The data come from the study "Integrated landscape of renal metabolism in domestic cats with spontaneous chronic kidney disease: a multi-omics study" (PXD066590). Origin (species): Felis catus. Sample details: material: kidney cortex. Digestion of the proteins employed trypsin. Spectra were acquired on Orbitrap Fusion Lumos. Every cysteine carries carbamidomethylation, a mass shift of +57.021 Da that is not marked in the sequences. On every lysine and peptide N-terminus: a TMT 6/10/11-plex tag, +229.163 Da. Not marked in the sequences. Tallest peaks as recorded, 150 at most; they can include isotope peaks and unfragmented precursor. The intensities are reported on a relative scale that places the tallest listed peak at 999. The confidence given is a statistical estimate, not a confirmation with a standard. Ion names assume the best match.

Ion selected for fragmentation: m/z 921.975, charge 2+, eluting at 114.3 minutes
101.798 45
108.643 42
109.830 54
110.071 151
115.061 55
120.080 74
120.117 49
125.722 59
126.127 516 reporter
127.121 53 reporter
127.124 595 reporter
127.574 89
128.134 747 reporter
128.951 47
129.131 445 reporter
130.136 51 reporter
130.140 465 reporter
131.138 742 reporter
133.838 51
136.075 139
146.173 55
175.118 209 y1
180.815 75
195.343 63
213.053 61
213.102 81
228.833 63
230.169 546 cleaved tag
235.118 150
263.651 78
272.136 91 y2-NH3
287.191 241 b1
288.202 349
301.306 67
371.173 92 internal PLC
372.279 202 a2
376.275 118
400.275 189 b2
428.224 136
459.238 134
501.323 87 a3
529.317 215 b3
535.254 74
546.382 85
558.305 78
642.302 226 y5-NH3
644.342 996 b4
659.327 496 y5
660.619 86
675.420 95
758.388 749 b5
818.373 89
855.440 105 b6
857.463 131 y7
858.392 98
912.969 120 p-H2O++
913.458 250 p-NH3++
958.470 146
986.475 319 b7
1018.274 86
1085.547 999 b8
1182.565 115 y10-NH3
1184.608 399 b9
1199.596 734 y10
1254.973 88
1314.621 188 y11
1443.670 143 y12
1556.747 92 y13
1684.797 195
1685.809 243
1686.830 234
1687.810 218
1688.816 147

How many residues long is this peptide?
14 residues.

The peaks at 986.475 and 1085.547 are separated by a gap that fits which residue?
A difference of 99.072 is observed; it matches valine (V), residue mass 99.068.

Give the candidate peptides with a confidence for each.
GIEDNPMVVPLCNR
Chance of being right: 99%

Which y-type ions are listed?
y1, y5, y7, y10, y11, y12 and y13.

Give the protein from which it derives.
Valine--tRNA ligase (VARS1, A0ABI7Y7N7), residues 653 to 666.